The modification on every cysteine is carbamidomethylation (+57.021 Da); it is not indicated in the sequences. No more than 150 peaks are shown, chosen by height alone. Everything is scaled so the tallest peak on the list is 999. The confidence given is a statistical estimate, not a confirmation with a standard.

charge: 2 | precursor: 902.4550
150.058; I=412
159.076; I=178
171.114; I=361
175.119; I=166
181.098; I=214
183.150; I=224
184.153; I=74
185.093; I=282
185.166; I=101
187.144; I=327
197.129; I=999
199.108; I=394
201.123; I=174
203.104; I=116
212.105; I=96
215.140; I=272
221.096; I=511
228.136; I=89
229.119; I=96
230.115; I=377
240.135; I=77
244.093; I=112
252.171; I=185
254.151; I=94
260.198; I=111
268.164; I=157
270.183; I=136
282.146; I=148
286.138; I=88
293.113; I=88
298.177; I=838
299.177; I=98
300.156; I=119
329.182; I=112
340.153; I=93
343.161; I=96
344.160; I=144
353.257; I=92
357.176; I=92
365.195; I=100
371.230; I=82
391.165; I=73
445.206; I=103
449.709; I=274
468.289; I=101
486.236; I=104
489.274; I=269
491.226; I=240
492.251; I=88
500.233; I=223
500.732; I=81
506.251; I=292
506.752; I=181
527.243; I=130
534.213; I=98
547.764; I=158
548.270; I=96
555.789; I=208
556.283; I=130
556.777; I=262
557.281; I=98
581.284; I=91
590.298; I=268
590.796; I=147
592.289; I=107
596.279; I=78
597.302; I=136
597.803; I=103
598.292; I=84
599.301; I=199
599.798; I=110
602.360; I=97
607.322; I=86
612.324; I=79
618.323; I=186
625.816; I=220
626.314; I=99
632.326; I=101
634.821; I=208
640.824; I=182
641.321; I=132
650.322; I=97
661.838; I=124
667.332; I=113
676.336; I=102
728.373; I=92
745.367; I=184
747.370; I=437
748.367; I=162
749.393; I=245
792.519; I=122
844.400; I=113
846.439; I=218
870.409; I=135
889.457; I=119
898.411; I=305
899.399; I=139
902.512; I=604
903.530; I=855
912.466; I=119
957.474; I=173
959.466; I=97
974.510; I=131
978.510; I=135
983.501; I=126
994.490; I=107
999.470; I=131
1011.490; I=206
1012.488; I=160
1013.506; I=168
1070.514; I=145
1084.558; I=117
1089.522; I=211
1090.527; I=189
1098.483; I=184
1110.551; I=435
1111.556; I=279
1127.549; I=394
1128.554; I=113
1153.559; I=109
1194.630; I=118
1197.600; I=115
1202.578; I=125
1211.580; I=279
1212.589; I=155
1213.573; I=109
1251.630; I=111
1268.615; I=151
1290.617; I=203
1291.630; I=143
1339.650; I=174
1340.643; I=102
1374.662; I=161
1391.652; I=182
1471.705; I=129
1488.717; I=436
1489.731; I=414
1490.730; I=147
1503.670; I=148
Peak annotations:
- y1, 150.058
- a2, 187.144
- b2-H2O, 197.129
- SAA-H2O internal, 212.105
- b2, 215.140
- y2, 221.096
- SAA internal, 230.115
- TTP-H2O internal, 282.146
- GDL internal, 286.138
- b3-H2O, 298.177
- TTP internal, 300.156
- VSAA internal, 329.182
- DLN internal, 343.161
- LNH internal, 365.195
- LVSA internal, 371.230
- b11-H2O 2+, 598.292
- y7, 728.373
- y10, 1070.514
- y11, 1127.549
- y11 M+1, 1128.554
- b11, 1213.573
- y12, 1290.617
- y12 M+1, 1291.630
- y13-NH3, 1374.662
- y13, 1391.652
- y14-NH3, 1471.705
- y14, 1488.717
- y14 M+1, 1489.731
- y14 M+2, 1490.730
Best hit: LTTPTYGDLNHLVSAAM
Confidence: 99%
Alternative assignments: none
Molecular formula: C79H126N20O26S
Matched intensity: 28%
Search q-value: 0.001
Observed mass: 1802.895 Da
Peptide ends: one end was not made by the enzyme
Residues whose order the peaks leave open: L1-T2, D8-N10, L12-A15

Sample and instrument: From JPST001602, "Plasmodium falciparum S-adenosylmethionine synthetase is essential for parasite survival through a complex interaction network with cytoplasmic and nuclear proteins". Conditions of this sample: organism: Plasmodium falciparum; strain: NF54; extract: streptavidin pull-down of biotinylated proteins; method: nanoLC-MS/MS Orbitrap Exploris 480 DDA positive mode. The proteins had been digested by trypsin. How were the ions fragmented? By HCD.